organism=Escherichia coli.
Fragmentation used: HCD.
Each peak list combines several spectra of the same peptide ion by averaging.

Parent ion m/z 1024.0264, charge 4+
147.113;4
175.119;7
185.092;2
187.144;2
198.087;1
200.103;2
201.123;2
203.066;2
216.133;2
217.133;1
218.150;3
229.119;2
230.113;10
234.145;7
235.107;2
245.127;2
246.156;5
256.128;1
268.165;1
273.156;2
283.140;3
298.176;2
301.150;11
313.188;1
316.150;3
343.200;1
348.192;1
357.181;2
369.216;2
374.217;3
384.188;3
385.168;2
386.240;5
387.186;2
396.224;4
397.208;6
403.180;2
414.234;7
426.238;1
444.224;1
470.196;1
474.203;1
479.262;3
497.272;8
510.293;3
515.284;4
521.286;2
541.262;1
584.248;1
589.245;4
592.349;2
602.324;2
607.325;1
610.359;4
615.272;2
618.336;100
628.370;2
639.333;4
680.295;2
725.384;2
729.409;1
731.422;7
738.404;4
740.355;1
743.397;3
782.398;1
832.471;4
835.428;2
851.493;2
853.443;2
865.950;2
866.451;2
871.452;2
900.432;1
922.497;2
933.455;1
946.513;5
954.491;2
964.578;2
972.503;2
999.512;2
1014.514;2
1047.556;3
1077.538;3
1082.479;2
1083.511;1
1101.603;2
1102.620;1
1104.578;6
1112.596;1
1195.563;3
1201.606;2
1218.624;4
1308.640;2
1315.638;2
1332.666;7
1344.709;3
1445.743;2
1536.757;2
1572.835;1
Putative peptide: N[Deamidated]VGVQILDRTGVALTLDGATFSSETTLNNGTNTIPFQAR
Match confidence: fairly high
Other possibilities: nothing close
Modified residues: deamidation on N1; Intensity explained: 51%; Stretches of unproven order: N1-T26
Peak assignments: {"y5": 618.336, "internal GAT": 230.113, "y1": 175.119, "y12": 1332.666, "y6": 731.422, "y10": 1104.578, "y2": 246.156, "y8": 946.513, "y7": 832.471, "y11": 1218.624, "y9-H2O++": 515.284, "y3": 374.217, "y9": 1047.556, "y12-NH3": 1315.638, "internal FS": 235.107, "y4": 521.286, "internal LDGA": 357.181, "internal TLDG": 387.186, "y13": 1445.743, "internal PF": 245.127, "internal LD": 229.119, "internal QA": 200.103, "internal LD-CO": 201.123, "y11-NH3": 1201.606, "internal PFQA": 444.224, "internal PF-CO": 217.133, "internal NTIP": 426.238}